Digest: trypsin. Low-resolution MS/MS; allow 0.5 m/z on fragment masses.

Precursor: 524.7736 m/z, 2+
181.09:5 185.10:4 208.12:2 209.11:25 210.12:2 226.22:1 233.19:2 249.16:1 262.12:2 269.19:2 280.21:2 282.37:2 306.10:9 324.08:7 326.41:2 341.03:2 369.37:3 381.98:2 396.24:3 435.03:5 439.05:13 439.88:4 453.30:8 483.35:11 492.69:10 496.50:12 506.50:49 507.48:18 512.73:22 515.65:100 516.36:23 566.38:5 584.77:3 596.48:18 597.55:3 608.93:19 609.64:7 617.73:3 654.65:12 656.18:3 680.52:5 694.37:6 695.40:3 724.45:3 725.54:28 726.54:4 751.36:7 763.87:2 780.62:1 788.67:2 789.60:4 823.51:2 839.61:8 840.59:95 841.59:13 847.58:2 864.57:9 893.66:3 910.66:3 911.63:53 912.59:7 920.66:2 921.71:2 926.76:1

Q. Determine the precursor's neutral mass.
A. From (m/z − 1.00728) × 2 we get 1047.533 Da.

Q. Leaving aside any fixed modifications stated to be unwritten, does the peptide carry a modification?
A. Yes, the following: a heavy SILAC label on R9.

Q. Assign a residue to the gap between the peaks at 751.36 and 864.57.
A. A difference of 113.21 is observed; it matches leucine or isoleucine (L/I), residue mass 113.08.

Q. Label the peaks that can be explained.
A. 185.10: y1 | 209.11: b2 | 306.10: b3-18 | 369.37: y3 | 453.30: b4 | 483.35: y4 | 515.65: precursor-18(2+) | 566.38: b5 | 596.48: y5 | 597.55: y5+i | 680.52: b6 | 725.54: y6 | 726.54: y6+i | 751.36: b7 | 823.51: y7-17 | 840.59: y7 | 841.59: y7+i | 864.57: b8 | 893.66: y8-18 | 911.63: y8 | 912.59: y8+i

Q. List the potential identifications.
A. HADELNAIR[Label:13C(6)15N(4)]
Confidence in the match: 99%

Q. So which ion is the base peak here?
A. The ion observed at m/z 515.65 is precursor-18(2+). It represents the whole peptide after loss of water.

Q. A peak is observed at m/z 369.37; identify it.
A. The peak at m/z 369.37 is the ion y3, which here means the last 3 residues (AIR), charge 1+.

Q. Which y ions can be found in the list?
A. y1, y3, y4, y5, y6, y7 and y8.

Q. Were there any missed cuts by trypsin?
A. None.